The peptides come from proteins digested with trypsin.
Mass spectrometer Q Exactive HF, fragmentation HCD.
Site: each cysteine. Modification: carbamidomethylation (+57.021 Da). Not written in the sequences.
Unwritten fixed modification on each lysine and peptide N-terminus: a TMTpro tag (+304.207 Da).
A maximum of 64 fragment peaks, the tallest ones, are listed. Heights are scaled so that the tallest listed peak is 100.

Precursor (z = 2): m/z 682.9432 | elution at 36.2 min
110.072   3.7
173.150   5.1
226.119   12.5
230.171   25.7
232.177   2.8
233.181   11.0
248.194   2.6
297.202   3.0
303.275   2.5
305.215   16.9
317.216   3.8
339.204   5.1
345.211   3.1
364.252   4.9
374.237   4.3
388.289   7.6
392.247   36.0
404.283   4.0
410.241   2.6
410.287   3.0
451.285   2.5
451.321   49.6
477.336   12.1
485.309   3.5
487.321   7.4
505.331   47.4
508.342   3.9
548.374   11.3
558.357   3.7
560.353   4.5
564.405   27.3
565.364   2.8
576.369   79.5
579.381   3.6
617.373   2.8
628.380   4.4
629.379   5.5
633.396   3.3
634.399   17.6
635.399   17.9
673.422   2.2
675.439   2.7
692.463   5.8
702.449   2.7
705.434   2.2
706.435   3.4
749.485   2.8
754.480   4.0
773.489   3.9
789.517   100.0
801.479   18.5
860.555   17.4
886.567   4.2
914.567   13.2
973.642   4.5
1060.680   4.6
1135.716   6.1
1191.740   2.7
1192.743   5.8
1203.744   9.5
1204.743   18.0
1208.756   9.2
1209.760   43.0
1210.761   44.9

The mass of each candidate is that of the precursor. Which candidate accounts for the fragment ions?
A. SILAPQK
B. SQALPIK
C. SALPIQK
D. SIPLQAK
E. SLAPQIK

Option E, SLAPQIK. Count of matched b and y ions: 9 for A, 7 for B, 10 for C, 7 for D and 13 for E.

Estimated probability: 0.99
Fragment matches:
451.321  y1 +K
564.405  y2 +I
692.463  y3 +Q
789.517  y4 +P
860.555  y5 +A
973.642  y6 +L
487.321  y6++
392.247  b1 +S
505.331  b2 +L
576.369  b3 +A
673.422  b4 +P
801.479  b5 +Q
914.567  b6 +I
675.439  y3-NH3
558.357  b3-H2O
364.252  a1
477.336  a2
548.374  a3
773.489  a5
886.567  a6
226.119  int. PQ
339.204  int. PQI
410.241  int. LAPQ
305.215  intact tag